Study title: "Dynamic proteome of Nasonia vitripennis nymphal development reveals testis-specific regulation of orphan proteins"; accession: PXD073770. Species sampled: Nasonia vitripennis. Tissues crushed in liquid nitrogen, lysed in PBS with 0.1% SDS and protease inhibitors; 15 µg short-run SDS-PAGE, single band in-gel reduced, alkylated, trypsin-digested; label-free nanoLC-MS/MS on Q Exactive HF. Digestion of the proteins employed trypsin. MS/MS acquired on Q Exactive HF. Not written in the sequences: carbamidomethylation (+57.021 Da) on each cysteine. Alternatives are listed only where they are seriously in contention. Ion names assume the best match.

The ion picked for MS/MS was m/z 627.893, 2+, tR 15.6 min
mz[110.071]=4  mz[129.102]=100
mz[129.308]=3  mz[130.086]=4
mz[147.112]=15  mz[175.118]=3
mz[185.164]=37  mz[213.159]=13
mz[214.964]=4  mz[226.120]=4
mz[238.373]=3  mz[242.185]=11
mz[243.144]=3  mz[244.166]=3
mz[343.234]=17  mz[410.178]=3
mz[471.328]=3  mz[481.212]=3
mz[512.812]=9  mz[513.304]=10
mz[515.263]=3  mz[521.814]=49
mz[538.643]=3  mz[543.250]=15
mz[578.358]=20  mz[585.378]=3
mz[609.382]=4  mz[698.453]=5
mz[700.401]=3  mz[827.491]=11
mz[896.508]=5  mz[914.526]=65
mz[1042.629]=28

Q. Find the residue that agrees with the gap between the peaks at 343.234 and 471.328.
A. Delta = 128.094; match: lysine (K) (residue mass 128.095).

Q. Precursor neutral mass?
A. 1253.771 Da, the result of (m/z minus 1.00728) times 2.

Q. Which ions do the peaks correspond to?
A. [(147.11, "y1"), (343.23, "y3"), (471.33, "y4"), (698.45, "y6"), (827.49, "y7"), (914.53, "y8"), (1042.63, "y9"), (521.81, "y9²⁺"), (578.36, "y10²⁺"), (213.16, "b2"), (129.10, "y1-H2O"), (130.09, "y1-NH3"), (512.81, "y9-H2O²⁺"), (513.30, "y9-NH3²⁺"), (185.16, "a2"), (242.19, "int LK"), (243.14, "int NK")]

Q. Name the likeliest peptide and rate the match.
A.
1) VLKSELNKPVK: firm

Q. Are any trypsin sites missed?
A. Total missed: 1 (after K3).

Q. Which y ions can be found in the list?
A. y1, y3, y4, y6, y7, y8, y9 and y10.